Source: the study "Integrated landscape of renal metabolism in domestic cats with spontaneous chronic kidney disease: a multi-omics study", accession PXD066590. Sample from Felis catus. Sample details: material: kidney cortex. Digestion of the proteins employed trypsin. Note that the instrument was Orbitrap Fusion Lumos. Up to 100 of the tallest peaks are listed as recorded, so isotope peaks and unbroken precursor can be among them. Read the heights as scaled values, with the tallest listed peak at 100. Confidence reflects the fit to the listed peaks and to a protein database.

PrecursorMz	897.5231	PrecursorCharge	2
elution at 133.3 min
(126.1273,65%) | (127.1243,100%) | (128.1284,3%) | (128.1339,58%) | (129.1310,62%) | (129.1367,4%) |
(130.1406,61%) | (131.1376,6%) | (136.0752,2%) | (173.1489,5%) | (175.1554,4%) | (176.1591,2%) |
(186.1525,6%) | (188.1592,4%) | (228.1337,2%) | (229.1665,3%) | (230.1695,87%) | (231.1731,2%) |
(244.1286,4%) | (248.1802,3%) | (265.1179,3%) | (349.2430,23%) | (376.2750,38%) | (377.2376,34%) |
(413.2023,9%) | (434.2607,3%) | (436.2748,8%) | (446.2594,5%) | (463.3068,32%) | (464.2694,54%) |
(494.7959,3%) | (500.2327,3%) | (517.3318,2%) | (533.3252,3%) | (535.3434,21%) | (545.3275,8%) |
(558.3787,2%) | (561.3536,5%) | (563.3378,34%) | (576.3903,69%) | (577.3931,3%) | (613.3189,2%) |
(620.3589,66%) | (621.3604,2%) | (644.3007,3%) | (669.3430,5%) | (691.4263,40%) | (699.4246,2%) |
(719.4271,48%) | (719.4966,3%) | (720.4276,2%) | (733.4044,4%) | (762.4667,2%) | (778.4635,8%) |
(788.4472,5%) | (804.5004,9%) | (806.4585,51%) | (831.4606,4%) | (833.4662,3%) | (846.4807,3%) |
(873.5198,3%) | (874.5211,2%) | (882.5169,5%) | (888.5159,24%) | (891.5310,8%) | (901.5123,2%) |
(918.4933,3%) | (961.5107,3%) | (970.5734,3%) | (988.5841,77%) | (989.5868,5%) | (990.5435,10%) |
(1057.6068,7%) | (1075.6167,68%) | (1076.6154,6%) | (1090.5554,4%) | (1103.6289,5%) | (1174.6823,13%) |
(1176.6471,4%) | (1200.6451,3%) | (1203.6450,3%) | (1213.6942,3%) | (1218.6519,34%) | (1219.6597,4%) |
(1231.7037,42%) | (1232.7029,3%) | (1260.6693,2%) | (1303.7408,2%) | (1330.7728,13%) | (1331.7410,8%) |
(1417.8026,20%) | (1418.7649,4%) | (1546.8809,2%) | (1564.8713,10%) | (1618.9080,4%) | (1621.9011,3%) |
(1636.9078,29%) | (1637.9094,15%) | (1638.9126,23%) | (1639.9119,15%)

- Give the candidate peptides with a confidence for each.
  [TMT6plex]-FSVGVSPSLDLSK[TMT6plex]
Probability correct: 0.99

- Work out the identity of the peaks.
  126.1273 reporter, 127.1243 reporter, 128.1284 reporter, 128.1339 reporter, 129.1310 reporter, 129.1367 reporter, 130.1406 reporter, 131.1376 reporter, 230.1695 tag ion, 231.1731 tag ion isotope, 244.1286 SVG internal, 349.2430 a1, 376.2750 y1, 377.2376 b1, 413.2023 PSLD internal, 436.2748 a2, 446.2594 b2-18, 463.3068 y2, 464.2694 b2, 494.7959 y7^2, 535.3434 a3, 545.3275 b3-18, 558.3787 y3-18, 563.3378 b3, 576.3903 y3, 577.3931 y3 isotope, 613.3189 PSLDLS internal, 620.3589 b4, 621.3604 b4 isotope, 719.4271 b5, 720.4276 b5 isotope, 778.4635 a6, 788.4472 b6-18, 804.5004 y5, 806.4585 b6, 873.5198 y6-18, 874.5211 y6-18 isotope, 888.5159 precursor-18^2, 891.5310 y6, 970.5734 y7-18, 988.5841 y7, 989.5868 y7 isotope, 990.5435 b8, 1057.6068 y8-18, 1075.6167 y8, 1076.6154 y8 isotope, 1103.6289 b9, 1174.6823 y9, 1200.6451 b10-18, 1213.6942 y10-18, 1218.6519 b10, 1219.6597 b10 isotope, 1231.7037 y10, 1232.7029 y10 isotope, 1303.7408 a11, 1330.7728 y11, 1331.7410 b11, 1417.8026 y12, 1418.7649 b12

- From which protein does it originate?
  Calponin-homology (CH) domain-containing protein (FLNA, A0ABI7VSR4), residues 961 to 973.